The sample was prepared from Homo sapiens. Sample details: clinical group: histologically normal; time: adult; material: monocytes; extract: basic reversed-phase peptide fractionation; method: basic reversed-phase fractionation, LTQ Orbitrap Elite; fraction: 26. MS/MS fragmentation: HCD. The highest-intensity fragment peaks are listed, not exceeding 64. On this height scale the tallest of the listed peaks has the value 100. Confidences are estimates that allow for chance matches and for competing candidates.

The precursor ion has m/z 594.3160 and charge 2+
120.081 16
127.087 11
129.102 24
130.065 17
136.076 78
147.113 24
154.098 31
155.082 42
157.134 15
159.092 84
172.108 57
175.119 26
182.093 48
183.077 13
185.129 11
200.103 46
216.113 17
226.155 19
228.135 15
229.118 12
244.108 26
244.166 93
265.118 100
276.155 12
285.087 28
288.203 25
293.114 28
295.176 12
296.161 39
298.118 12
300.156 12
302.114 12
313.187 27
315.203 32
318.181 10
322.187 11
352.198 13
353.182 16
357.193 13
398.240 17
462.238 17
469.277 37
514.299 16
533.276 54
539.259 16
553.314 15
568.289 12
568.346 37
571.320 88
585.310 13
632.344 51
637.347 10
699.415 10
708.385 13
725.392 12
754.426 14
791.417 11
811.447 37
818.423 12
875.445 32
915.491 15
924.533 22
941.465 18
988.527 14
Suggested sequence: QALGWVAM(+15.99)APK
How sure: 99%
Calculated mass: 1186.6169 Da
Mass error: +0.5 ppm
Explained intensity: 60%
Bonds covered: 9 of 10
From protein: Adenylyl cyclase-associated protein 1 (CAP1, Q01518)
Protein's organism: Homo sapiens
Measured neutral mass: 1186.617 Da
Ions assigned: 244.166 = y2 | 159.092 = imm. W | 172.108 = a2 | 533.276 = y5 | 632.344 = y6 | 182.093 = b2-H2O | 200.103 = b2 | 296.161 = b3-NH3 | 568.346 = y6-CH4SO | 811.447 = y8-CH4SO | 469.277 = y5-CH4SO | 315.203 = y3 | 875.445 = y8 | 313.187 = b3 | 244.108 = int. GW | 129.102 = y1-H2O | 147.113 = y1 | 924.533 = y9-CH4SO | 226.155 = y2-H2O | 462.238 = y4 | 216.113 = int. GW-CO | 398.240 = y4-CH4SO | 539.259 = b5-NH3 | 353.182 = b4-NH3 | 157.134 = int. AL-CO | 754.426 = y7-CH4SO | 988.527 = y9 | 708.385 = b7-H2O | 585.310 = p-H2O²⁺ | 357.193 = int. LGW | 183.077 = b2-NH3 | 352.198 = b4-H2O | 295.176 = b3-H2O | 818.423 = y7 | 185.129 = int. AL | 637.347 = b6-H2O